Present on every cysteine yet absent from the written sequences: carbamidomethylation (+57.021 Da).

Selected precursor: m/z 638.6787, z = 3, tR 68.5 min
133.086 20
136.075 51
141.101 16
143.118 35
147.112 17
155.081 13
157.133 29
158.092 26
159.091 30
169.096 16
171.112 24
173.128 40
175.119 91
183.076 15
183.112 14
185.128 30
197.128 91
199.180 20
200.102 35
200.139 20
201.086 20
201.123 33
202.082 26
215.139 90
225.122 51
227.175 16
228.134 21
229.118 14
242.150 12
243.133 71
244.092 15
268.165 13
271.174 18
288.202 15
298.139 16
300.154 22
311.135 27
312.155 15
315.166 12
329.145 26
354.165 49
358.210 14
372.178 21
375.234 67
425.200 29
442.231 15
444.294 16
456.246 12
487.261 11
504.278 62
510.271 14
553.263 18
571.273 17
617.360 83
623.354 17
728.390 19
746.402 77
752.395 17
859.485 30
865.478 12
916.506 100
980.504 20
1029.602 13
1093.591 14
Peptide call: ELEAQISNLGLELESLR
Match probability: 0.99
Alternatives: none in contention
PTMs: none
Precursor error: +1.9 ppm
Share of listed intensity explained: 71%
Observed mass: 1913.014 Da
Fragment assignments: 143.118: internal LG-CO, 158.092: y1-NH3, 171.112: internal LG, 173.128: internal IS-CO, 175.119: y1, 183.076: internal EA-H2O, 183.112: internal IS-H2O, 200.102: internal AQ, 200.139: internal NL-CO, 201.086: internal EA, 201.123: internal IS, 202.082: internal SN, 215.139: a2, 225.122: b2-H2O, 228.134: internal NL, 242.150: internal QI, 243.133: b2, 271.174: y2-NH3, 288.202: y2, 300.154: internal GLE, 311.135: internal EAQ-H2O, 315.166: internal ISN, 329.145: internal EAQ, 354.165: b3-H2O, 358.210: y3-NH3, 372.178: b3, 375.234: y3, 425.200: b4-H2O, 442.231: internal LEAQ, 504.278: y4, 553.263: b5-H2O, 571.273: b5, 617.360: y5, 728.390: y6-H2O, 746.402: y6, 859.485: y7, 916.506: y8, 980.504: b9-H2O

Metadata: Digest: trypsin. MS/MS fragmentation: HCD.